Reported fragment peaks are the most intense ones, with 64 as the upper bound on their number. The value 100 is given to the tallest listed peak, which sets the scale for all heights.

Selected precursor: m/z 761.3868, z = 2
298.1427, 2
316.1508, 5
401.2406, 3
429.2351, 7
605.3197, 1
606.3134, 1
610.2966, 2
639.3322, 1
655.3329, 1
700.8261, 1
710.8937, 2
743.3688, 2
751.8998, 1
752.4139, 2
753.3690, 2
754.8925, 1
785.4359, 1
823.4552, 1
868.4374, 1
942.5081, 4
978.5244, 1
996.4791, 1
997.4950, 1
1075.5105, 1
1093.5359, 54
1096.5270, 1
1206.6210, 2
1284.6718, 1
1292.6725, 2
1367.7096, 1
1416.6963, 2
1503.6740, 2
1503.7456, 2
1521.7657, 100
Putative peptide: LSDIPEGK[Lactyl]NMAFK
Match confidence: 40%
Other contenders: none of these (60%)
Observed mass: 1520.759 Da
Peaks accounted for:
298.1427, 2 (b3-H2O)
316.1508, 5 (b3)
401.2406, 3 (a4)
429.2351, 7 (b4)
605.3197, 1 (unknown)
606.3134, 1 (unknown)
610.2966, 2 (y5)
639.3322, 1 (unknown)
655.3329, 1 (b6)
700.8261, 1 (unknown)
710.8937, 2 (unknown)
743.3688, 2 (unknown)
751.8998, 1 (unknown)
752.4139, 2 (unknown)
753.3690, 2 (unknown)
754.8925, 1 (unknown)
785.4359, 1 (unknown)
823.4552, 1 (unknown)
868.4374, 1 (unknown)
942.5081, 4 (unknown)
978.5244, 1 (unknown)
996.4791, 1 (y8)
997.4950, 1 (unknown)
1075.5105, 1 (unknown)
1093.5359, 54 (y9)
1096.5270, 1 (unknown)
1206.6210, 2 (y10)
1284.6718, 1 (unknown)
1292.6725, 2 (unknown)
1367.7096, 1 (unknown)
1416.6963, 2 (unknown)
1503.6740, 2 (unknown)
1503.7456, 2 (unknown)
1521.7657, 100 (precursor)

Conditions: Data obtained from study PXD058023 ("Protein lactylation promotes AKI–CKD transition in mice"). This sample is of Mus musculus origin. Sample details: material: kidney. Proteins were proteolysed with trypsin. The mass spectrometer was timsTOF Pro. Multiply charged fragments may be listed at their singly charged m/z, since the data were charge-deconvoluted.